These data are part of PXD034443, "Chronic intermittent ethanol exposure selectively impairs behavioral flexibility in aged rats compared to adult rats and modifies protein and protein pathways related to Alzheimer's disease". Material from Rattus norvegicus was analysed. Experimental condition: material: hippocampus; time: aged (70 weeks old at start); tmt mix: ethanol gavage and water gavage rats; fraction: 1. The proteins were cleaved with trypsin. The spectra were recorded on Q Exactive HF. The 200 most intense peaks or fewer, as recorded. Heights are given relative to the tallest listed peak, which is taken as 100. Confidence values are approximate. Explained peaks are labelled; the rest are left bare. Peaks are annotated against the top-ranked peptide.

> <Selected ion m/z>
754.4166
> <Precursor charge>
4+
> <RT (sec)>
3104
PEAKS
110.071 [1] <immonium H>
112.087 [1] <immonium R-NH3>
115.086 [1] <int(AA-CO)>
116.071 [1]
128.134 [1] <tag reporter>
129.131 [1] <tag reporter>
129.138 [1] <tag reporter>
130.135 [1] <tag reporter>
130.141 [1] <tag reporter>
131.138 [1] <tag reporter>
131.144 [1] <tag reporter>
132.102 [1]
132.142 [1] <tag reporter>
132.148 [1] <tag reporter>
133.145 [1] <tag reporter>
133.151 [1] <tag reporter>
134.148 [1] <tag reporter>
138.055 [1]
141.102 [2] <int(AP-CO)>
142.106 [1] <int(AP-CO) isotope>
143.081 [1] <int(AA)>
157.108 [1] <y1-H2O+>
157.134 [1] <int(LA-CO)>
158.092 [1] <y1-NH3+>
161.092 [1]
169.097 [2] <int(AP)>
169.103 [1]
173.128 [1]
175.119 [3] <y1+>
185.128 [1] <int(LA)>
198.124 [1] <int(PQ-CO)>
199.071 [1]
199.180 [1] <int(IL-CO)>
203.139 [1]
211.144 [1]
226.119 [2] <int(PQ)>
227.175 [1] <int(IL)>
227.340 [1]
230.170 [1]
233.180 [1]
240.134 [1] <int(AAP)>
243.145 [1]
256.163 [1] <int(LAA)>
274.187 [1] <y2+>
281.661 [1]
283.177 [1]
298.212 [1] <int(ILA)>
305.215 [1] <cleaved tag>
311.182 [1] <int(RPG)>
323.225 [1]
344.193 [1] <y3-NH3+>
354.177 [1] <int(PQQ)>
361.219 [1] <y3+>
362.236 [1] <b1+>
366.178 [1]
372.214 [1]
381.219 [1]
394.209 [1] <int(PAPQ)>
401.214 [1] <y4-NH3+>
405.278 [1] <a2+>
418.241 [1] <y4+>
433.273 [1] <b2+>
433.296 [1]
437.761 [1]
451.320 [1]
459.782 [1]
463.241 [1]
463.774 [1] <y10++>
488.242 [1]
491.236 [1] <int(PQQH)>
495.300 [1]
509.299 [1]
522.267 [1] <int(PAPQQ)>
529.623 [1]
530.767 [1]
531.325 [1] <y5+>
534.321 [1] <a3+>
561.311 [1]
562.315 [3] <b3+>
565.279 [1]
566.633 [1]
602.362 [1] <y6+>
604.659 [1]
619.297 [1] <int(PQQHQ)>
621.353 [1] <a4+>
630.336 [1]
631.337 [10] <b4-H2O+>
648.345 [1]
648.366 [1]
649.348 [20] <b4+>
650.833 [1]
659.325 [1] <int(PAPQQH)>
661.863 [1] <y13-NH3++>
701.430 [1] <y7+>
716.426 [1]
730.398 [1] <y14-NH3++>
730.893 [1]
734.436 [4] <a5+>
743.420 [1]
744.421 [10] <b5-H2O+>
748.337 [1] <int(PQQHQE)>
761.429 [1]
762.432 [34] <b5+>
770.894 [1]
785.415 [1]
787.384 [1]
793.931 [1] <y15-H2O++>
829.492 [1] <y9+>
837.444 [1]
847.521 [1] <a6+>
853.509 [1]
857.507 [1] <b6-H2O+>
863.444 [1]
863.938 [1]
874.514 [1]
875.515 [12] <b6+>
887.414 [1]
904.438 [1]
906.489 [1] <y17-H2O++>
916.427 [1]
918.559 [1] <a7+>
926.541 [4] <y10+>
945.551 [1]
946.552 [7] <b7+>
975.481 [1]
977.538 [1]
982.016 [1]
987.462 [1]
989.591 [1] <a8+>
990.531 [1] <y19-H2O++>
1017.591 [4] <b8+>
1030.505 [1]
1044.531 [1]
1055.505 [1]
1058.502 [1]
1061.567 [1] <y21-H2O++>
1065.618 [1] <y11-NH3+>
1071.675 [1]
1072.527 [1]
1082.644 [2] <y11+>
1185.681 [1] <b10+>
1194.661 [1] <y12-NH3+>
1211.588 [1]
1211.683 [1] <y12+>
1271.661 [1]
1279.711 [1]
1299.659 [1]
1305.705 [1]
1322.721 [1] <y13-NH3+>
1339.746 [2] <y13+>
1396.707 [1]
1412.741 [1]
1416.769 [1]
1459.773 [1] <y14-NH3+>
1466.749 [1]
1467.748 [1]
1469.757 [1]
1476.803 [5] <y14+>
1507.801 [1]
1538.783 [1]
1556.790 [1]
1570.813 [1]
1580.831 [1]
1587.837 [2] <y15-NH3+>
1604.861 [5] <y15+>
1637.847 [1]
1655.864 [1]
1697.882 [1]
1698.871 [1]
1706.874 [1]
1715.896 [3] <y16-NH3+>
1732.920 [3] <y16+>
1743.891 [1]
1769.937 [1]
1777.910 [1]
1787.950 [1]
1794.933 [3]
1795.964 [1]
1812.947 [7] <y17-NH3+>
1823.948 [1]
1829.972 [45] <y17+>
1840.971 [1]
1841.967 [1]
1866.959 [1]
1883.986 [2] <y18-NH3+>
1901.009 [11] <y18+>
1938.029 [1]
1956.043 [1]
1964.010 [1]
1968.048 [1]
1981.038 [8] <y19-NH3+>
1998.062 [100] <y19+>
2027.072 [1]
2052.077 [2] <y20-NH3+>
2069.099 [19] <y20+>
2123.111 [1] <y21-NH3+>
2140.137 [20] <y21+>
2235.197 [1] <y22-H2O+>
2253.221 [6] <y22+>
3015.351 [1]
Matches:
* (tmtpro)-GAESILAAPAPQQHQERPGAVAIGSVR - very strong
Modified residues: a TMTpro tag on the N-terminus; Formula: C124[13C]7H217N39[15N]2O40; Calculated monoisotopic mass: 3013.6382 Da; Precursor error: -0.3 ppm; Backbone bonds with an ion: 25 of 26; Stretches of unproven order: G19-A20